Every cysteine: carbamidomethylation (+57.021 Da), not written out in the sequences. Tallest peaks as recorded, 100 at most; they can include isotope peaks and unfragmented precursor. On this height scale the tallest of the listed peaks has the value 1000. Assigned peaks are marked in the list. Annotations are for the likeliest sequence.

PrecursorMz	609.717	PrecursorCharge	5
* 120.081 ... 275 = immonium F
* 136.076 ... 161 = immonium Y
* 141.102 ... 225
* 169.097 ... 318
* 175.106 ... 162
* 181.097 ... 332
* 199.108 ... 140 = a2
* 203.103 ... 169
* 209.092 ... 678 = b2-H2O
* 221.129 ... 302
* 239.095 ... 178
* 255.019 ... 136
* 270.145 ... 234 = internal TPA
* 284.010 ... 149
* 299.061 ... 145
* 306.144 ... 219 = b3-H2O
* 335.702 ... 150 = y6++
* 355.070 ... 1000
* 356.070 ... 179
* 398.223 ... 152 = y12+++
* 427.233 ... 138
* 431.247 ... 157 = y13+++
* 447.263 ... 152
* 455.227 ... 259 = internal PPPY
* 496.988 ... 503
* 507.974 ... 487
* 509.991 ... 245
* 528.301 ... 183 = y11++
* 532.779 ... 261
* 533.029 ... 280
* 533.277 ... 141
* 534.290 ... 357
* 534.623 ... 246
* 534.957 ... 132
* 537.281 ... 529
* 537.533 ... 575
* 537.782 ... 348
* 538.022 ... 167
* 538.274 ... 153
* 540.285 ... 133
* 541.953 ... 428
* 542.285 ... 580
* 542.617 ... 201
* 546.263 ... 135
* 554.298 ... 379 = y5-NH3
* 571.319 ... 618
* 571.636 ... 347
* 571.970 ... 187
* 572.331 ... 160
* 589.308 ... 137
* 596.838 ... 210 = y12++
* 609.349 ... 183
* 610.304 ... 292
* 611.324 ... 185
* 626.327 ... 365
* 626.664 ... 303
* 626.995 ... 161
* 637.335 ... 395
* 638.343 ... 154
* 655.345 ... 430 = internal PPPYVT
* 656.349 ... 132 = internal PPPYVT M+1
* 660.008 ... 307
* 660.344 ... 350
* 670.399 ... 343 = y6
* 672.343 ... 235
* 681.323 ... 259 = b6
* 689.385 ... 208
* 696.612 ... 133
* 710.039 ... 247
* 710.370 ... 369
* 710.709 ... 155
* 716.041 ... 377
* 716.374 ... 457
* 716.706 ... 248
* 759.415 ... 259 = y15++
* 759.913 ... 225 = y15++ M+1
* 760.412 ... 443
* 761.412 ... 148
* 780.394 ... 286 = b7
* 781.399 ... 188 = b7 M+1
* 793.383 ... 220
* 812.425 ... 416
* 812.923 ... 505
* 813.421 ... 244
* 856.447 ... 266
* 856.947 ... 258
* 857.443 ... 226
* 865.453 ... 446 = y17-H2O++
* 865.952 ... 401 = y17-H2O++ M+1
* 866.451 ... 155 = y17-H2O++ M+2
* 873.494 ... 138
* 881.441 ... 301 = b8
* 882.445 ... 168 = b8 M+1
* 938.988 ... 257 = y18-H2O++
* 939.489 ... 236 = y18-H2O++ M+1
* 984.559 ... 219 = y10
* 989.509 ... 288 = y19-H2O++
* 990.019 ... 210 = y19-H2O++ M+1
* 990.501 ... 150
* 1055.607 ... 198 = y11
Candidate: EPPPPYVTPATFETPEVHAGTGVVGNKPR
Match confidence: probable, 90%
Chemical formula: C138H210N36O42; Protein match: Splicing factor ESS-2 homolog (ESS2, Q96DF8); Protein positions: 97-125; Species: Homo sapiens; Measured neutral mass: 3043.549 Da

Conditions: Taxonomy: Homo sapiens. Enzyme used for proteolysis: trypsin. The method of fragmentation was HCD.